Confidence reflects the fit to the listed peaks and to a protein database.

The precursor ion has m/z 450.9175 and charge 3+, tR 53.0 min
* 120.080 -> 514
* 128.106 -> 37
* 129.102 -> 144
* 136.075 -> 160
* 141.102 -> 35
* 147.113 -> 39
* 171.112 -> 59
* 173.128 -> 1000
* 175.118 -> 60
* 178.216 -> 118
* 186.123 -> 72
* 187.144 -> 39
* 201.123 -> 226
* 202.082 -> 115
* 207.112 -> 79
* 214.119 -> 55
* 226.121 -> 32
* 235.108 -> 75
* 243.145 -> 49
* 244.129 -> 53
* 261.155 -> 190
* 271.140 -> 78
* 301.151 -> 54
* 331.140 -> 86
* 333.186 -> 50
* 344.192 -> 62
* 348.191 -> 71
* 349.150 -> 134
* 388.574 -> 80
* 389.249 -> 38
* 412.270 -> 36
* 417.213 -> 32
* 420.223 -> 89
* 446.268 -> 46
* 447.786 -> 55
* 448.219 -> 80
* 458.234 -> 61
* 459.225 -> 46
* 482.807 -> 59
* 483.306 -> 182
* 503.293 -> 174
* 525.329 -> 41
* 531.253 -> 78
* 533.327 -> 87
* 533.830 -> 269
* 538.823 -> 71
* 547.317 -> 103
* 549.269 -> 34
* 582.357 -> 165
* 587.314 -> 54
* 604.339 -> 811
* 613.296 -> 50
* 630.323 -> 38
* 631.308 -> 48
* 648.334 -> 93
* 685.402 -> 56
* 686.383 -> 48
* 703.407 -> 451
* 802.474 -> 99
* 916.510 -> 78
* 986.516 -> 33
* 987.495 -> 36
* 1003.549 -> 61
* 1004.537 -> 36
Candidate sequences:
#1 SLFSNVVTK(+114.04)NK (0.99)
Chemical formula: C59H99N17O19
Monoisotopic mass: 1349.7303 Da
Backbone bonds with an ion: 8 of 10
Organism: Homo sapiens
Observed mass: 1349.731 Da
Stretches of unproven order: S1-L2, S4-N5
Matched peaks:
120.080 → imm F
129.102 → y1-H2O+
147.113 → y1+
173.128 → a2+
186.123 → internal-NV-CO
201.123 → b2+
202.082 → internal-SN
207.112 → internal-FS-CO
214.119 → internal-NV
235.108 → internal-FS
243.145 → y2-H2O+
244.129 → y2-NH3+
261.155 → y2+
301.151 → internal-SNV
331.140 → internal-FSN-H2O
344.192 → internal-TK(+114.04)
348.191 → b3+
349.150 → internal-FSN
417.213 → b4-H2O+
448.219 → internal-FSNV
458.234 → internal-TK(+114.04)N
503.293 → y3+
531.253 → b5-H2O+
549.269 → b5+
587.314 → y4-NH3+
604.339 → y4+
630.323 → b6-H2O+
631.308 → b6-NH3+
648.334 → b6+
685.402 → y5-H2O+
686.383 → y5-NH3+
703.407 → y5+
802.474 → y6+
986.516 → y8-NH3+
1003.549 → y8+

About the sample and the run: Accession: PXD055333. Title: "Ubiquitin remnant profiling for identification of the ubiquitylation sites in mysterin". Source species: Homo sapiens. The sample: strain: HEK293T; material: cells; genotype: mysterin RING finger and ATPase mutant (H4014N/K2426A/K2775A) overexpression; extract: K-ε-GG ubiquitin remnant peptide enrichment. enzyme=trypsin. Precursors were fragmented using HCD; instrument: Orbitrap Fusion Lumos.